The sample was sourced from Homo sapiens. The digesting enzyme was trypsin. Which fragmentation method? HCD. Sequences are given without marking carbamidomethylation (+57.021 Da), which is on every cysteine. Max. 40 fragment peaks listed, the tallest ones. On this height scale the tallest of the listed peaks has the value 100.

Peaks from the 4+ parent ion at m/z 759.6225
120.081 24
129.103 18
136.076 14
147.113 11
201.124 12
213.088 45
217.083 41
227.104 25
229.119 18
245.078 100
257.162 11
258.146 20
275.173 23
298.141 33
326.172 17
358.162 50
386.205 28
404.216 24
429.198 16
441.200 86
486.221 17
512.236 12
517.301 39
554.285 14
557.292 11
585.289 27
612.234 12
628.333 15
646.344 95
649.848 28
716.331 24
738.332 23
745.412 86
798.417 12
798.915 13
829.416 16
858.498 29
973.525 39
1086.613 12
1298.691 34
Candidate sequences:
1. DELAGVMIFSTM(ox)EPEAPDLDLVEIEQK | 0.99
Mods: oxidation on M12
Calculated monoisotopic mass: 3034.4403 Da
Mass error: +6.8 ppm
Bond coverage: 18 of 26
Measured neutral mass: 3034.461 Da
Residues the ladder does not order: D1-E2, F9-E13, P14-A16, P17-D18
Marked peaks:
b(2) 245.078
y(5) 646.344
y(6) 745.412
int(PDLD) 441.200
b(3) 358.162
int(PD) 213.088
a(2) 217.083
y(4) 517.301
y(8) 973.525
y(11) 1298.691
int(PEA) 298.141
y(7) 858.498
y(11) 2+ 649.848
y(3)-H2O 386.205
b(6) 585.289
int(EP) 227.104
y(3) 404.216
immonium F 120.081
b(7) 716.331
y(2) 275.173
y(2)-NH3 258.146
int(DL) 229.119
y(1)-H2O 129.103
b(5) 486.221
int(PDL) 326.172
b(8) 829.416
b(4) 429.198
y(5)-H2O 628.333
int(PDLDL) 554.285
y(14) 2+ iso1 798.915
int(DL-CO) 201.124
y(14) 2+ 798.417
y(9) 1086.613
y(1) 147.113
a(6) 557.292
y(2)-H2O 257.162